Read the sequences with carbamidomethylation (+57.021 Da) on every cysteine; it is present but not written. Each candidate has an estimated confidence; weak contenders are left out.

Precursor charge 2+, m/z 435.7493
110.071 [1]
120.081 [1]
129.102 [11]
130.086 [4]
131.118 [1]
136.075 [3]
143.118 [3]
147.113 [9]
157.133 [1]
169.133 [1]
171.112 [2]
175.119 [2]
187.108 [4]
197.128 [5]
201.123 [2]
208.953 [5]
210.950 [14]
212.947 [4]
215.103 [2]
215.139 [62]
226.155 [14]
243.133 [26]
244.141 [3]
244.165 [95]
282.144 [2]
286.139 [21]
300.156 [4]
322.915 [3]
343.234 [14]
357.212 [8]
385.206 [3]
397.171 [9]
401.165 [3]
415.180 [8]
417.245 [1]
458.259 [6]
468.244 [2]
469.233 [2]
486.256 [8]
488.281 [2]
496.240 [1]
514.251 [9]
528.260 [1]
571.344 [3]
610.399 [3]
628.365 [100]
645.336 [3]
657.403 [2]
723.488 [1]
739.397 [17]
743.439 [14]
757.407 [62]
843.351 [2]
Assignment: IQ[+0.9840]GLDVPK
Estimated confidence: 99%
Other contenders: nothing close
Elemental formula: C39H67N9O13
Monoisotopic mass: 869.4858 Da
Error: -2.1 ppm
Matched intensity: 81%
Cleavages seen: 7 of 7
From protein: Oncostatin-M (OSM, P13725)
Position in protein: 62-69
Taxon: Homo sapiens
Precursor neutral mass: 869.484 Da
Interpreted peaks:
147.113 y1 +K
244.165 y2 +P
343.234 y3 +V
458.259 y4 +D
571.344 y5 +L
628.365 y6 +G
757.407 y7 +Q[+0.9840]
243.133 b2 +IQ[+0.9840]
300.156 b3 +G
528.260 b5 +LD
129.102 y1-H2O
130.086 y1-NH3
226.155 y2-H2O
739.397 y7-H2O
282.144 b3-H2O
215.139 a2
143.118 int. GL-CO
169.133 int. VP-CO
171.112 int. GL
187.108 int. DV-CO
197.128 int. VP
215.103 int. DV
286.139 int. GLD
385.206 int. GLDV
415.180 int. Q[+0.9840]GLD

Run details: The biological source of the sample is Homo sapiens. Cleaved with trypsin. Precursors were fragmented using HCD.